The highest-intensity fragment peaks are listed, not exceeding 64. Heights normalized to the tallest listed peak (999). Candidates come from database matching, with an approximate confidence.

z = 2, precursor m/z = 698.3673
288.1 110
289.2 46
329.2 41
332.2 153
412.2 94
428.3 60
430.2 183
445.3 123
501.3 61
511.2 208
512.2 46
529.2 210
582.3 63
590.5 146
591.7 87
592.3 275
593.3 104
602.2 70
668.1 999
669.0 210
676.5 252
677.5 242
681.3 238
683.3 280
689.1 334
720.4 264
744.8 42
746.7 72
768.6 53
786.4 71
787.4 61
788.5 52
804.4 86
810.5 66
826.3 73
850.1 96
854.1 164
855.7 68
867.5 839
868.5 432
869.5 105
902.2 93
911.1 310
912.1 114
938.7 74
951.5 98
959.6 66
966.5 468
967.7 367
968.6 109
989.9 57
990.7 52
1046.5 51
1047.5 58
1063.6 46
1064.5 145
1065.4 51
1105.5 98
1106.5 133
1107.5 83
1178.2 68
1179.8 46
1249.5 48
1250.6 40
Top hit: TDGK(fo)VFQFLNAK
Posterior probability: 0.90
Modifications: formylation on K4
Molecular formula: C64H98N16O19
Calculated monoisotopic mass: 1394.7194 Da
Precursor mass error: +0.5 ppm
Matched intensity: 52%
Backbone bonds with an ion: 8 of 11
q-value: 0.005
Residues whose order the peaks leave open: T1-D2, G3-K4, N10-A11
Identified fragments: 332.2 (y3 +NAK) | 445.3 (y4 +L) | 592.3 (y5 +F) | 720.4 (y6 +Q) | 867.5 (y7 +F) | 966.5 (y8 +V) | 1179.8 (y10 +GK(fo)) | 590.5 (y10++) | 430.2 (b4) | 529.2 (b5 +V) | 804.4 (b7 +FQ) | 951.5 (b8 +F) | 1064.5 (b9 +L) | 1249.5 (b11 +NA) | 428.3 (y4-NH3) | 1105.5 (y9-NH3) | 412.2 (b4-H2O) | 511.2 (b5-H2O) | 786.4 (b7-H2O) | 1046.5 (b9-H2O) | 1047.5 (b9-NH3) | 501.3 (a5) | 689.1 (prec-H2O++) | 593.3 (y5 M+1) | 868.5 (y7 M+1) | 967.7 (y8 M+1) | 1065.4 (b9 M+1) | 1250.6 (b11 M+1)

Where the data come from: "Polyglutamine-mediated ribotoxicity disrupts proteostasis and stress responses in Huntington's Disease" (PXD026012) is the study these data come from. Species in the dataset: Homo sapiens and Mus musculus. Polysome or detergent-resistant aggregate proteins precipitated with methanol-chloroform, reduced, alkylated and trypsin digested in urea. Peptides were separated by nanoLC on a C18 EASY-Spray column and analysed by data-dependent MS/MS on a Q Exactive Plus or Orbitrap Elite. Sample conditions: method: CID, ion trap MS/MS peak list (MaxQuant). The digest was prepared with trypsin. The fragment scans are low resolution (about ±0.5 m/z).